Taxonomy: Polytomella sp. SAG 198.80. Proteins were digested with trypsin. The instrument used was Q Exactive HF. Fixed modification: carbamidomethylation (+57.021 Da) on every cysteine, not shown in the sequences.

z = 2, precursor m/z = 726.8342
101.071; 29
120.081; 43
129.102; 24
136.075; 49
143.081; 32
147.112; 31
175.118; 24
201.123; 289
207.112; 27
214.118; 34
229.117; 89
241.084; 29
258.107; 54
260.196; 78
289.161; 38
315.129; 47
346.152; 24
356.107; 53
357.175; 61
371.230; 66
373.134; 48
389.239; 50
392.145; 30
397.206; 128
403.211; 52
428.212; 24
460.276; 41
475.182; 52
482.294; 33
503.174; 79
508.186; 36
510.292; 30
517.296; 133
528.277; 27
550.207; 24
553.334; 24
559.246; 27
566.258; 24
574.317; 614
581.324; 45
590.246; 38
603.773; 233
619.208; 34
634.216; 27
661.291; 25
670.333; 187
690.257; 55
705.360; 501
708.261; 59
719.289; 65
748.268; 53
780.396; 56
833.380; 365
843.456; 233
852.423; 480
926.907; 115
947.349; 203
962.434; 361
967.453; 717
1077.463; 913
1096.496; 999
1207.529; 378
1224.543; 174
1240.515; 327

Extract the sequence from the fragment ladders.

The precursor, m/z 726.8342 with charge state 2+, has neutral mass 1451.654 Da.

Start at 19.018 (water plus a proton) and follow the y series from the C-terminus:
y1 147.112: +128.094 = K
y2 260.196: +113.084 = L/I
y3 389.239: +129.043 = E
y4 460.276: +71.037 = A
y5 517.296: +57.020 = G
y6 574.317: +57.021 = G
y7 705.360: +131.043 = M
y8 852.423: +147.063 = F
y9 967.453: +115.030 = D
y10 1096.496: +129.043 = E
y11 1224.543: +128.047 = Q
Gap from the last y ion to MH+: 228.12 = tentatively D + L/I, or E + V, order unknown

From the N-terminus, the b series, with one proton (1.007) as its origin:
b2 229.117: +228.110 = tentatively D + L/I, or E + V, or M + P, order unknown
b3 357.175: +128.058 = Q

Result: [gap 228.110]QEDFMGGAELK, incomplete where a mass is shown. L is written for L/I.

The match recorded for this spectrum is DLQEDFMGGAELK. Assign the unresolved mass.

The gap of 228.110 is DL, calculated 228.111.
Total: 1451.660 Da calculated, 1451.654 Da from the precursor.

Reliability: almost certain
Fragment annotation: Q immonium 101.071, F immonium 120.081, y1-H2O 129.102, y1 147.112, a2 201.123, b2 229.117, int(QE) 258.107, y2 260.196, int(GGAE) 315.129, b3 357.175, y3-H2O 371.230, int(QED) 373.134, y3 389.239, int(EDF) 392.145, y4 460.276, y5 517.296, y6 574.317, y11-H2O++ 603.773, y7 705.360, y8 852.423, y9 967.453, y10 1096.496, y11-NH3 1207.529, y11 1224.543